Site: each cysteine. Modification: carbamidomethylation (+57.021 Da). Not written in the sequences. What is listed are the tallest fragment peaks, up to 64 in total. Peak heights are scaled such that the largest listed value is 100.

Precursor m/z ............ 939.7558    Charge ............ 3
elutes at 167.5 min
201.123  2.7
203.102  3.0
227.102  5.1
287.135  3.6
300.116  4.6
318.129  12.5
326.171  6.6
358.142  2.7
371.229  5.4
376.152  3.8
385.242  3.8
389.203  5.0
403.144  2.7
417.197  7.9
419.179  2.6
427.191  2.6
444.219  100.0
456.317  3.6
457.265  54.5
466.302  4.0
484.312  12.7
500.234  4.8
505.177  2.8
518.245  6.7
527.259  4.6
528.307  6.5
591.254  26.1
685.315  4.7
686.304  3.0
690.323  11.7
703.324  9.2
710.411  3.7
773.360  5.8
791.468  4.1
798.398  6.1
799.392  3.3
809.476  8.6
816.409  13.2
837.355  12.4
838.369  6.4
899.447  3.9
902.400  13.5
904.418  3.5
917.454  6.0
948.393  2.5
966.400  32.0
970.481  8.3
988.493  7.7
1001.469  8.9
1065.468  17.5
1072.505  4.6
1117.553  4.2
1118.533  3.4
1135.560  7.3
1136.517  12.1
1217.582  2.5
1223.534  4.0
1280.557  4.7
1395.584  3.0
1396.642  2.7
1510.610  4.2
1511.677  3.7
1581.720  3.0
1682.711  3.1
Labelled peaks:
y4	444.22
y5 +M(ox)	591.25
y6 +V	690.32
y7 +M(ox)	837.36
y7 2+	419.18
y8 +E	966.40
y9 +V	1065.47
y11 +SA	1223.53
y12 +G	1280.56
y13 +D	1395.58
y14 +D	1510.61
b2 +TT	203.10
b3 +D	318.13
b4 +V	417.20
b5 +T	518.25
b7 +GQ	703.32
b8 +I	816.41
b9 +T	917.45
b10 +A	988.49
b11 +F	1135.56
y4-NH3	427.19
y5-CH4SO	527.26
y7-CH4SO	773.36
y8-CH4SO	902.40
y8-H2O	948.39
y9-CH4SO	1001.47
y10-CH4SO	1072.51
b3-H2O	300.12
b5-H2O	500.23
b7-H2O	685.32
b7-NH3	686.30
b8-H2O	798.40
b9-H2O	899.45
b10-H2O	970.48
b11-H2O	1117.55
b11-NH3	1118.53
a4	389.20
internal VT	201.12
internal TGQ	287.14
internal VEM(ox)-H2O	358.14
internal VEM(ox)	376.15
internal TADD	403.14
Best match: TTDVTGQITAFTADDGSAVEM(ox)VM(ox)PGDR - 99%
Mods: oxidation on M21 and oxidation on M23
Formula: C115H185N31O47S2
Mass error: -0.9 ppm
Bond coverage: 19 of 26
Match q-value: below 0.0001

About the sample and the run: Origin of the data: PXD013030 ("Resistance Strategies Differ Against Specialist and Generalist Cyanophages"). Experimental condition: organism: Synechococcus; treatment: cyanophage infection. The sample was digested using trypsin. Peptides were fragmented with HCD and the spectra were recorded on Q Exactive.